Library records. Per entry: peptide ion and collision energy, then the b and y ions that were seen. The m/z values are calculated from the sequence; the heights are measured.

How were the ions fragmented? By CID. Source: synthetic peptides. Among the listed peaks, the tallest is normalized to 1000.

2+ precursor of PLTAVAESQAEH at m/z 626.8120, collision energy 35
[211.144,81][b2] [285.119,26][y2] [312.192,125][b3] [350.648,3][y6 2+]
[356.156,67][y3] [383.229,206][b4] [386.167,2][y7 2+] [435.701,6][y8 2+]
[471.220,10][y9 2+] [482.297,333][b5] [484.215,58][y4] [521.744,17][y10 2+]
[553.334,158][b6] [571.247,292][y5] [578.286,16][y11 2+] [682.377,195][b7]
[700.290,314][y6] [769.409,54][b8] [771.327,1000][y7] [870.395,388][y8]
[897.468,45][b9] [941.432,207][y9] [968.505,37][b10] [1042.480,485][y10]
[1097.547,81][b11] [1155.564,28][y11]

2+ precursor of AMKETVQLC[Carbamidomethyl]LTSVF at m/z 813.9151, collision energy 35
[265.155,50][y2] [331.180,32][b3] [352.187,49][y3] [451.244,18][b8 2+]
[453.234,86][y4] [460.222,87][b4] [531.260,39][b9 2+] [561.270,269][b5]
[566.318,130][y5] [638.325,106][b11 2+] [660.339,606][b6] [681.841,195][b12 2+]
[726.349,470][y6] [731.376,1000][b13 2+] [778.397,125][y13 2+] [788.397,417][b7]
[839.433,182][y7] [901.481,731][b8] [967.492,426][y8] [1061.512,270][b9]
[1066.560,114][y9] [1167.608,27][y10] [1174.596,293][b10] [1275.644,314][b11]
[1296.650,64][y11] [1362.676,98][b12] [1424.745,16][y12] [1461.744,24][b13]
[1555.786,2][y13]

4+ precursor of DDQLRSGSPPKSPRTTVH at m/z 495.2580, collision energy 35
[156.077,156][y1] [205.119,2][y5 3+] [229.124,6][y4 2+] [231.061,141][b2]
[237.470,2][y6 3+] [255.145,12][y2] [266.480,2][y7 3+] [307.174,16][y5 2+]
[309.179,3][y8 3+] [314.656,49][b5 2+] [341.530,58][y9 3+] [355.701,22][y6 2+]
[356.193,4][y3] [358.172,26][b6 2+] [359.120,87][b3] [373.880,994][y10 3+]
[386.683,20][b7 2+] [394.535,12][b11 3+] [399.217,88][y7 2+] [402.891,79][y11 3+]
[421.898,66][y12 3+] [423.546,7][b12 3+] [430.199,107][b8 2+] [455.897,73][b13 3+]
[457.241,146][y4] [463.264,108][y8 2+] [472.204,53][b4] [478.725,51][b9 2+]
[502.943,328][y14 3+] [507.930,26][b14 3+] [511.791,404][y9 2+] [527.252,15][b10 2+]
[540.637,1000][y15 3+] [560.317,624][y10 2+] [575.296,43][b16 3+] [583.324,601][y16 3+]
[591.299,13][b11 2+] [603.833,140][y11 2+] [613.342,27][y5] [621.666,259][y17 3+]
[628.305,67][b5] [632.344,58][y12 2+] [634.815,9][b12 2+] [675.860,224][y13 2+]
[683.341,7][b13 2+] [710.394,57][y6] [715.337,25][b6] [753.910,1][y14 2+]
[761.392,6][b14 2+] [772.358,55][b7] [797.426,161][y7] [810.452,8][y15 2+]
[859.390,230][b8] [862.440,15][b16 2+] [874.482,1][y16 2+] [925.521,16][y8]
[956.443,2][b9] [1022.574,17][y9] [1053.496,1][b10] [1119.627,1][y10]

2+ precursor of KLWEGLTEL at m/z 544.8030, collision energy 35
[242.186,64][b2] [261.145,133][y2] [279.158,1][b4 2+] [362.192,559][y3]
[364.211,1][b6 2+] [414.734,56][b7 2+] [428.266,260][b3] [475.276,47][y4]
[479.256,404][b8 2+] [532.298,249][y5] [557.308,278][b4] [614.330,43][b5]
[661.340,244][y6] [727.414,935][b6] [828.461,478][b7] [847.420,138][y7]
[957.504,1000][b8] [960.504,5][y8]

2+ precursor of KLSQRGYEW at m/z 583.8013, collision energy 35
[205.097,52][y1] [229.142,1][b4 2+] [242.186,75][b2] [307.193,3][b5 2+]
[329.218,12][b3] [334.140,19][y2] [335.703,5][b6 2+] [355.666,3][y5 2+]
[417.235,76][b7 2+] [419.696,1][y6 2+] [457.277,8][b4] [481.756,1000][b8 2+]
[497.203,9][y3] [519.754,21][y8 2+] [554.225,15][y4] [613.378,83][b5]
[670.399,27][b6] [710.326,68][y5] [833.463,199][b7] [838.384,79][y6]
[925.416,938][y7] [962.505,189][b8] [1038.500,597][y8]

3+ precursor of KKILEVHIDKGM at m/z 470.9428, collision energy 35
[150.058,19][y1] [168.091,5][y3 2+] [207.080,24][y2] [242.186,15][b4 2+]
[257.197,22][b2] [282.147,11][y5 2+] [306.708,4][b5 2+] [335.175,45][y3]
[350.676,207][y6 2+] [356.242,66][b6 2+] [370.281,31][b3] [400.210,568][y7 2+]
[424.771,105][b7 2+] [450.202,188][y4] [464.731,40][y8 2+] [481.313,31][b8 2+]
[483.365,15][b4] [521.273,119][y9 2+] [538.827,147][b9 2+] [563.286,217][y5]
[577.816,318][y10 2+] [602.874,41][b10 2+] [612.408,197][b5] [631.385,142][b11 2+]
[641.863,1000][y11 2+] [700.345,72][y6] [711.476,58][b6] [799.413,26][y7]
[848.535,9][b7] [928.456,25][y8] [961.619,5][b8] [1041.540,22][y9]
[1076.646,8][b9] [1154.624,6][y10]

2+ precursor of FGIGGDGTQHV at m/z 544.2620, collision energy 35
[205.097,101][b2] [255.145,44][y2] [271.140,13][y5 2+] [318.181,88][b3]
[357.164,97][y7 2+] [375.203,73][b4] [383.204,41][y3] [432.224,144][b5]
[442.217,398][y9 2+] [470.728,148][y10 2+] [484.251,71][y4] [485.723,1000][b10 2+]
[547.251,1][b6] [604.273,19][b7] [656.300,253][y6] [705.320,12][b8]
[713.321,257][y7] [770.343,869][y8] [833.379,16][b9] [883.427,78][y9]
[940.448,44][y10] [970.438,33][b10]